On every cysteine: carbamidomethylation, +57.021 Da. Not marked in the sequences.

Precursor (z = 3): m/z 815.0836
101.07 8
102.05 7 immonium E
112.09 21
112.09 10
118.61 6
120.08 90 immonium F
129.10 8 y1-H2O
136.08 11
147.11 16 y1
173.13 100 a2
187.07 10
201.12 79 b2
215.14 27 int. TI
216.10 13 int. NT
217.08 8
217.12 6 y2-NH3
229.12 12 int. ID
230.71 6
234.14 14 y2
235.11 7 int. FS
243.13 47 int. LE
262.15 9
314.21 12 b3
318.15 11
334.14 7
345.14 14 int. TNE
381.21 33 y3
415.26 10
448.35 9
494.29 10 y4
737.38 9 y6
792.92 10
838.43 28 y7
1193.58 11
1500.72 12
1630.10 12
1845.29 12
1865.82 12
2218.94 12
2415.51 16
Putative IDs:
1. TVLEFSTIDLDGNTVTNEIFSK - 90%
Chemical formula: C108H171N25O39; Mass error: +5.1 ppm; Explained intensity: 70%; Cleavages seen: 8 of 21; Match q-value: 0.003; Protein match: Thioredoxin (TPE_1980, S6A8U8); Location: 62-83; Cleavage: one end was not made by the enzyme

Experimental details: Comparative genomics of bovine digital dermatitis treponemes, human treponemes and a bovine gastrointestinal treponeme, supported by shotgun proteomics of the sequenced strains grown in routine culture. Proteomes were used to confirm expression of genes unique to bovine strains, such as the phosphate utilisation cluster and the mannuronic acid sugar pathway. Recorded for this sample: organism: Treponema pedis; material: cell pellet. Digestion: trypsin. MS used: Q Exactive.